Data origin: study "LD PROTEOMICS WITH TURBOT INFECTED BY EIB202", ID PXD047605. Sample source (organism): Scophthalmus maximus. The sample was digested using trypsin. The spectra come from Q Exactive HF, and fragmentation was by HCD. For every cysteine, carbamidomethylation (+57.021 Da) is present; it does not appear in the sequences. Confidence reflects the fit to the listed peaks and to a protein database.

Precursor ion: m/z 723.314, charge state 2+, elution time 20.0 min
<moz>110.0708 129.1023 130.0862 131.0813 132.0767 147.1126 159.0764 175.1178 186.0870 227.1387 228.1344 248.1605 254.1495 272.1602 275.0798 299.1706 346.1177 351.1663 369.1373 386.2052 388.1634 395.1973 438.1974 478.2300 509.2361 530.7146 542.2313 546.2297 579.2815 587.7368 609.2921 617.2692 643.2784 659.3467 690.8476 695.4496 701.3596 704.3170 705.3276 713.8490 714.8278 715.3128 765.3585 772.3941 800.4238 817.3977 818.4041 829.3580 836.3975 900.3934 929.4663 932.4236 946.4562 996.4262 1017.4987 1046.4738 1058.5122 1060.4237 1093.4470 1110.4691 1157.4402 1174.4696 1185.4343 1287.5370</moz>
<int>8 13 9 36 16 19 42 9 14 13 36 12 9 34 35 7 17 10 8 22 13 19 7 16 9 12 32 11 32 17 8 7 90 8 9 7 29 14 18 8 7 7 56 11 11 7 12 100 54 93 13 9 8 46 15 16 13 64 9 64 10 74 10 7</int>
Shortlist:
* SAINCAWTM(ox)M(ox)TK (firm)
PTMs: oxidation on M9 and oxidation on M10; Elemental formula: C59H96N16O20S3; Monoisotopic mass: 1444.6149 Da; Backbone bonds with an ion: 10 of 11; Order taken from the database: S1-A2
Marked peaks:
- 829.3580: y6
- 900.3934: y7
- 643.2784: y5
- 1174.4696: y9
- 1110.4691: y9-CH4SO
- 1060.4237: y8
- 765.3585: y6-CH4SO
- 836.3975: y7-CH4SO
- 996.4262: y8-CH4SO
- 159.0764: b2
- 228.1344: int IN
- 131.0813: a2
- 275.0798: int NC
- 272.1602: b3
- 579.2815: y5-CH4SO
- 542.2313: y4
- 386.2052: b4
- 395.1973: y3
- 147.1126: y1
- 346.1177: int NCA
- 587.7368: y9 2+
- 478.2300: y4-CH4SO
- 388.1634: int INC
- 129.1023: y1-H2O
- 530.7146: y8 2+
- 248.1605: y2
- 546.2297: b5
- 1157.4402: y9-NH3
- 130.0862: y1-NH3
- 254.1495: b3-H2O
- 299.1706: int AIN
- 617.2692: b6